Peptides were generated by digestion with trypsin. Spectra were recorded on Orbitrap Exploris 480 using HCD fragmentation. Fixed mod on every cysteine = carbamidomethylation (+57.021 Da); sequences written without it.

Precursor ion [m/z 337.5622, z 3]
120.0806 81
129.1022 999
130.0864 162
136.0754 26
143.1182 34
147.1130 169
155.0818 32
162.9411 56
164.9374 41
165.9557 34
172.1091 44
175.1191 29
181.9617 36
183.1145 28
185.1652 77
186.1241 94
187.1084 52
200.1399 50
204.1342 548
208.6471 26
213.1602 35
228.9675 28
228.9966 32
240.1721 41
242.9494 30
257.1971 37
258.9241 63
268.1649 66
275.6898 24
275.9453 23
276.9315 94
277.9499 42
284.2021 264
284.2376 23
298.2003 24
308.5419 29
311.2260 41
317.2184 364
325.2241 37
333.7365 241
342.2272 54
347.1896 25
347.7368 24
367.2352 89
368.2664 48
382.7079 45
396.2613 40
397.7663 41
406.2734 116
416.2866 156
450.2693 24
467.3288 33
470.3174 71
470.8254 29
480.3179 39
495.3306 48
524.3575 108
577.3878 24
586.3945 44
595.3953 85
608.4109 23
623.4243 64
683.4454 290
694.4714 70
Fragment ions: y(1) +K (147.11), y(2) +G (204.13), y(3) +I (317.22), y(4) +V (416.29), y(4)(2+) (208.65), y(6) +GL (586.39), y(7) +P (683.45), y(7)(2+) (342.23), y(8)(2+) +K (406.27), y(9)(2+) +K (470.32), b(2) +AK (200.14), b(6) (595.40), b(6)(2+) (298.20), b(7)(2+) +V (347.74), y(1)-18 (129.10), y(1)-17 (130.09), y(2)-18 (186.12), y(2)-17 (187.11), b(2)-17 (183.11), b(6)-18 (577.39), int. PG (155.08), int. LV-28 (185.17), int. LV (213.16), int. KK (257.20), int. PGL (268.16), int. PGLV (367.24), int. KPGL (396.26), int. PGLVI (480.32)
Possible peptides:
* AKKPGLVIGK (almost certain, 99%)
Theoretical neutral mass: 1009.6648 Da | Explained intensity: 66% | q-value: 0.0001 | Precursor neutral mass: 1009.665 Da | Residues the ladder does not order: G5-L6